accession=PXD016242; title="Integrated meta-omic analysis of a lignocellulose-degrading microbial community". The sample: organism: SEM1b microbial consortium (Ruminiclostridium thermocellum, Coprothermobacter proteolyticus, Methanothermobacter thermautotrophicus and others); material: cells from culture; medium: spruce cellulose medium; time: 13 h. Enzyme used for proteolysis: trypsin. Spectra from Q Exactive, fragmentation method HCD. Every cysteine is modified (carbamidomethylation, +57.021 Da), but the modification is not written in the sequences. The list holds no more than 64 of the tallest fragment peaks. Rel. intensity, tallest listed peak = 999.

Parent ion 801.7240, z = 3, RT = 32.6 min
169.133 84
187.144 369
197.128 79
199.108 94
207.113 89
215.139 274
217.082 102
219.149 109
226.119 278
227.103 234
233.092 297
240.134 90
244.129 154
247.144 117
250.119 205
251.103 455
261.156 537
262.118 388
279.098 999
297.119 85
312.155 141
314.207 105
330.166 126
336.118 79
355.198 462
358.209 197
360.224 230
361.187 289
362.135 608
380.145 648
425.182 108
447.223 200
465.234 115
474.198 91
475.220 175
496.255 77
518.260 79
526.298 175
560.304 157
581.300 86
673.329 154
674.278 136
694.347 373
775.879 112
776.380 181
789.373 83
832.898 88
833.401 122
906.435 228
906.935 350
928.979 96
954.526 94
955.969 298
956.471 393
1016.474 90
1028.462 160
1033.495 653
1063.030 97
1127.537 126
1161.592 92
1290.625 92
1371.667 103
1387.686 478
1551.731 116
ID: YDTIVFNYPEKPFNDAEVNK (0.99)
PTMs: none
Molecular formula: C111H159N25O35
Precursor mass error: +3.0 ppm
Intensity explained: 80%
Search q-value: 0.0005
Observed mass: 2402.150 Da
Annotation:
169.133 84 unassigned
187.144 369 internal-TI-CO
197.128 79 internal-TI-H2O
199.108 94 internal-PE-CO
207.113 89 unassigned
215.139 274 internal-TI
217.082 102 internal-DT
219.149 109 internal-VF-CO
226.119 278 unassigned
227.103 234 internal-PE
233.092 297 unassigned
240.134 90 unassigned
244.129 154 y2-NH3+
247.144 117 internal-VF
250.119 205 unassigned
251.103 455 a2+
261.156 537 y2+
262.118 388 internal-FN
279.098 999 b2+
297.119 85 unassigned
312.155 141 internal-DTI-H2O
314.207 105 internal-TIV
330.166 126 internal-DTI
336.118 79 unassigned
355.198 462 internal-PEK
358.209 197 unassigned
360.224 230 y3+
361.187 289 internal-VFN
362.135 608 b3-H2O+
380.145 648 b3+
425.182 108 internal-FNY
447.223 200 unassigned
465.234 115 unassigned
474.198 91 internal-PFND
475.220 175 b4-H2O+
496.255 77 unassigned
518.260 79 internal-YPEK
526.298 175 unassigned
560.304 157 y5+
581.300 86 y10++
673.329 154 unassigned
674.278 136 internal-PFNDAE
694.347 373 y12++
775.879 112 y13++
776.380 181 y13++ M+1
789.373 83 y7+
832.898 88 y14++
833.401 122 y14++ M+1
906.435 228 y15++
906.935 350 y15++ M+1
928.979 96 unassigned
954.526 94 unassigned
955.969 298 y16++
956.471 393 y16++ M+1
1016.474 90 b8+
1028.462 160 unassigned
1033.495 653 y9+
1063.030 97 y18++
1127.537 126 unassigned
1161.592 92 y10+
1290.625 92 y11+
1371.667 103 unassigned
1387.686 478 y12+
1551.731 116 unassigned